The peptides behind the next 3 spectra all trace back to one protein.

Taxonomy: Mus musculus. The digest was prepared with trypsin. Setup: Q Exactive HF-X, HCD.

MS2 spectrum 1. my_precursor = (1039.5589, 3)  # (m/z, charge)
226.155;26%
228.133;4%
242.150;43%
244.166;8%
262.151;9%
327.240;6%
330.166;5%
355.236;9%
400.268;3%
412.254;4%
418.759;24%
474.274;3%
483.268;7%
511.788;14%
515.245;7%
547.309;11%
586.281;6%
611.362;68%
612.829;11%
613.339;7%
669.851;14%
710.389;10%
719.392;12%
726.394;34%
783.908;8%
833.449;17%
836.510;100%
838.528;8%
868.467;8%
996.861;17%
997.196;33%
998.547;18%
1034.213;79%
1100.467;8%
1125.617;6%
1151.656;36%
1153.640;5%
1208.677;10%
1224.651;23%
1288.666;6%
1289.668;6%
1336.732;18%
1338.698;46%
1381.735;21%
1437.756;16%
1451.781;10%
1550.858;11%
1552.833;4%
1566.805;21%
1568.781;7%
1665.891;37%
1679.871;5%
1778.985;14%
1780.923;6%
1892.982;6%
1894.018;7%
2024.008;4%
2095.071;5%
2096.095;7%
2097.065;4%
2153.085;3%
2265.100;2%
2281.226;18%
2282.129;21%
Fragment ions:
- y2-H2O, 226.155
- int(IN), 228.133
- b3, 242.150
- y2, 244.166
- a4, 327.240
- int(TLD), 330.166
- b4, 355.236
- y3, 400.268
- b5, 412.254
- y7++, 418.759
- y8-H2O++, 474.274
- y9++, 511.788
- y10++, 547.309
- y5, 611.362
- y11++, 612.829
- y12++, 669.851
- b15-H2O++, 710.389
- b15++, 719.392
- y13++, 726.394
- y14++, 783.908
- b17++, 833.449
- y7, 836.510
- b9, 868.467
- b12, 1151.656
- b13, 1208.677
- y11, 1224.651
- b14, 1336.732
- y12, 1338.698
- y26++, 1381.735
- y13, 1451.781
- b16, 1550.858
- y14, 1566.805
- b17, 1665.891
- y15, 1679.871
- b18, 1778.985
- y16, 1780.923
- b21, 2095.071
Sequences that fit:
1. AAVLGENGRVLAGQTLDINMAGEPKPNRPK | very high

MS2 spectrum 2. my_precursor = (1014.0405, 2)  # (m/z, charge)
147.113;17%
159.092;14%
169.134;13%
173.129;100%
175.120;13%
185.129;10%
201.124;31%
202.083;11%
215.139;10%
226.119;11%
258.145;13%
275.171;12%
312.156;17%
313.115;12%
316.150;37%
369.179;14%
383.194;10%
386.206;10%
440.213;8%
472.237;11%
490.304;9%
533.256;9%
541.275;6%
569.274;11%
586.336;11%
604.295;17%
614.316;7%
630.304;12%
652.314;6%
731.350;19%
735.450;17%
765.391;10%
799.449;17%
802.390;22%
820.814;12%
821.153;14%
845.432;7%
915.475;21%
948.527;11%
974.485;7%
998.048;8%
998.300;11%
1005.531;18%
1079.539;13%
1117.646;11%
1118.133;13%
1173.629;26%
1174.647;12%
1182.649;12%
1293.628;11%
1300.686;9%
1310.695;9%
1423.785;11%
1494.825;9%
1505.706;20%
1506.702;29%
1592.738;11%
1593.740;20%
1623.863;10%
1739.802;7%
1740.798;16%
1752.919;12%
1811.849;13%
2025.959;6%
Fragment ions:
- y1, 147.113
- b2, 202.083
- y2-NH3, 258.145
- y2, 275.171
- y3-H2O, 386.206
- y4, 533.256
- y5, 604.295
- b6, 614.316
- y14++, 799.449
- y7, 845.432
- y8, 974.485
- precursor-NH3++, 1005.531
- b11, 1182.649
- y11, 1300.686
- b12, 1310.695
- b13, 1423.785
- b14, 1494.825
- b15, 1623.863
- b16, 1752.919
Sequences that fit:
1. SNIDALLGRLEQIAEEQK | very high

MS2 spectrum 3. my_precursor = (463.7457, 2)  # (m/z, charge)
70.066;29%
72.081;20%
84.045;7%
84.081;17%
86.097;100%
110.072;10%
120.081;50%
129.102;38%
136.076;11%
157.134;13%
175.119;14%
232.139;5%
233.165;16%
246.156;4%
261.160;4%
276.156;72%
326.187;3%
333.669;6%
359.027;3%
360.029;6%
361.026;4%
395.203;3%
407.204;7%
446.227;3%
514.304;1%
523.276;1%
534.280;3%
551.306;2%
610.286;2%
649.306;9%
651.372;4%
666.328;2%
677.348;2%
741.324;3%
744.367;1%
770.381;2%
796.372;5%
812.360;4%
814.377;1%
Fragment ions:
- imm. L/I, 86.097
- imm. F, 120.081
- imm. Y, 136.076
- y1, 175.119
- y2, 232.139
- a2, 233.165
- b2, 261.160
- y4++, 276.156
- y5++, 333.669
- y6++, 407.204
- y4-NH3, 534.280
- y4, 551.306
- y5-NH3, 649.306
- y5, 666.328
- y6-NH3, 796.372
Sequences that fit:
1. LFDYRGR | high

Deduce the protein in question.
RNA-binding protein Raly (Raly, Q64012).

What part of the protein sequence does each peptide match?
AAVLGENGRVLAGQTLDINMAGEPKPNRPK (70-99), LFDYRGR (127-133), SNIDALLGRLEQIAEEQK (199-216).

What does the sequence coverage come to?
They account for 55 of the protein's 312 residues (18%).